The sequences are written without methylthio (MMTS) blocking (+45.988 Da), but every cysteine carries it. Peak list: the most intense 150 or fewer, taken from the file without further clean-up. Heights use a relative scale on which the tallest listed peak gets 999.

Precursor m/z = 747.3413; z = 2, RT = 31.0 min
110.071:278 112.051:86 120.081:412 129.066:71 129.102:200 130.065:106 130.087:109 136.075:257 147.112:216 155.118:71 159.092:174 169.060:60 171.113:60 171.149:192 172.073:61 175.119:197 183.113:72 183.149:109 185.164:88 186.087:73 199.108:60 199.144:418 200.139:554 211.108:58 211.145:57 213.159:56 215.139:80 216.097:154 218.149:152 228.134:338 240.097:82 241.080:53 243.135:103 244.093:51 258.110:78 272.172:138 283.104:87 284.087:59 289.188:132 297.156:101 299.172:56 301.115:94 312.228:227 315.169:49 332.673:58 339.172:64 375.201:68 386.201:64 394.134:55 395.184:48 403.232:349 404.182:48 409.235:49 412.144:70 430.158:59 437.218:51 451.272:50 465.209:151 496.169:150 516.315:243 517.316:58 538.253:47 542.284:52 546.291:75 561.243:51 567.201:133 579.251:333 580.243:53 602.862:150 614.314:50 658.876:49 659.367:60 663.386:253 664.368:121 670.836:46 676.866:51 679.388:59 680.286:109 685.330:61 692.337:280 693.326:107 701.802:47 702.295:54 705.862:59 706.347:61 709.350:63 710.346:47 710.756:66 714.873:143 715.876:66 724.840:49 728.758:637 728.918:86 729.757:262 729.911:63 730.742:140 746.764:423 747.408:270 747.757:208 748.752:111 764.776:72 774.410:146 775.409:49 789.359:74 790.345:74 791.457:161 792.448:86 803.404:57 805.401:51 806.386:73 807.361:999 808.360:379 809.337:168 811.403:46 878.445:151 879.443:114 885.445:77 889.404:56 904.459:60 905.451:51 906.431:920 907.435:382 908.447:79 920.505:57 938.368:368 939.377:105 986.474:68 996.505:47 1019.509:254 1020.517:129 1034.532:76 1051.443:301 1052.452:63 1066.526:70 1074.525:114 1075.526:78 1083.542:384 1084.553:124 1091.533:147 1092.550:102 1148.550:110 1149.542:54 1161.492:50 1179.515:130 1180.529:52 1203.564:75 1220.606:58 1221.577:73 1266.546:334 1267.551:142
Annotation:
mz,ion
175.119,y1 +R
496.169,y4 +GCD
567.201,y5 +A
680.286,y6 +L
809.337,y7 +E
938.368,y8 +E
1051.443,y9 +I
1179.515,y10 +Q
1266.546,y11 +S
228.134,b2 +NL
315.169,b3 +S
1161.492,y10-H2O
211.108,b2-NH3
297.156,b3-H2O
200.139,a2
939.377,y8 isotope
1052.452,y9 isotope
1180.529,y10 isotope
1267.551,y11 isotope
Leading candidate: NLSQIEELAGCDR [99%]
Explained intensity: 16%
Order taken from the database: N1-L2, G10-D12

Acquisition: The proteins had been digested by trypsin. Fragmentation: HCD; instrument: Orbitrap Exploris 480.